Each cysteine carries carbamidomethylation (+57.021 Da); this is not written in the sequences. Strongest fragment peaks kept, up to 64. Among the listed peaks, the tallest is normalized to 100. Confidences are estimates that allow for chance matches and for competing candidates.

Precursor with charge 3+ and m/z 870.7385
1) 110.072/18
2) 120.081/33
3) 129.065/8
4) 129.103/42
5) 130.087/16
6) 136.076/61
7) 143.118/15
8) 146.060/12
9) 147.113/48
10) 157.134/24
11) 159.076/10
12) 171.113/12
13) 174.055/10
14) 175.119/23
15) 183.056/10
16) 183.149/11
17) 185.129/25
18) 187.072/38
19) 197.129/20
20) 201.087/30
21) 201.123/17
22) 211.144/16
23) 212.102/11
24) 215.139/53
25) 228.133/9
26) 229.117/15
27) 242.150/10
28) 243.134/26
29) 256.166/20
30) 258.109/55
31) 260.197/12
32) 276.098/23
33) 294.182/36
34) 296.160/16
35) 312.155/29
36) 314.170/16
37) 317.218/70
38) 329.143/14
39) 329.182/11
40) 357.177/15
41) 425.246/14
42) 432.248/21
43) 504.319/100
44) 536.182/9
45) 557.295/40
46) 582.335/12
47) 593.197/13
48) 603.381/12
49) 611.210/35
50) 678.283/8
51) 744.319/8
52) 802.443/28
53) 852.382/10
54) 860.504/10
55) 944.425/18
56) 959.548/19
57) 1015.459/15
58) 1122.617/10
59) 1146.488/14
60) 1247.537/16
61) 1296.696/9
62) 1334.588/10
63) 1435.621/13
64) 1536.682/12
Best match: GEAVALAIAM(+15.99)MTTSTMASCDHGVAAK
Est. probability: 0.50
Also possible: GEAVALAIAMM(+15.99)TTSTMASCDHGVAAK, 0.40
Same sequence; the site is what is uncertain.
From protein: H/ACA ribonucleoprotein complex subunit 4 (LOC118278586, A0A2H1VJ55); Residues: 339-364
Ion assignments (best match):
| m/z | ion |
|---|---|
| 147.11 | y1 |
| 582.34 | y6 |
| 944.43 | y9 |
| 1015.46 | y10 |
| 1146.49 | y11 |
| 1247.54 | y12 |
| 1334.59 | y13 |
| 1435.62 | y14 |
| 1536.68 | y15 |
| 187.07 | b2 |
| 258.11 | b3 |
| 357.18 | b4 |
| 129.10 | y1-H2O |
| 130.09 | y1-NH3 |
| 201.12 | y2-NH3 |
| 159.08 | a2 |
| 329.18 | a4 |
| 228.13 | int(GVA) |
| 242.15 | int(AVA) |
| 256.17 | int(ALA) |
| 110.07 | imm. H |

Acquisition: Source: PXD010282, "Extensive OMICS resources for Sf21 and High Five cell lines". Species in the dataset: Spodoptera frugiperda and Trichoplusia ni. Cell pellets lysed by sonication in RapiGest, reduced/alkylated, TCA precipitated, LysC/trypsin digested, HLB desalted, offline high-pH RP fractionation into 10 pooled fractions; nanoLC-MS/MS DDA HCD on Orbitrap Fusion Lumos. Sample details: strain: Sf21; material: cells; extract: tryptic peptides, high pH reversed-phase prefractionated; method: MaxQuant Andromeda peak list, HCD FTMS. Proteolysis: trypsin. Peaks come from MaxQuant's processed lists, in which most multiply charged fragments are given as 1+.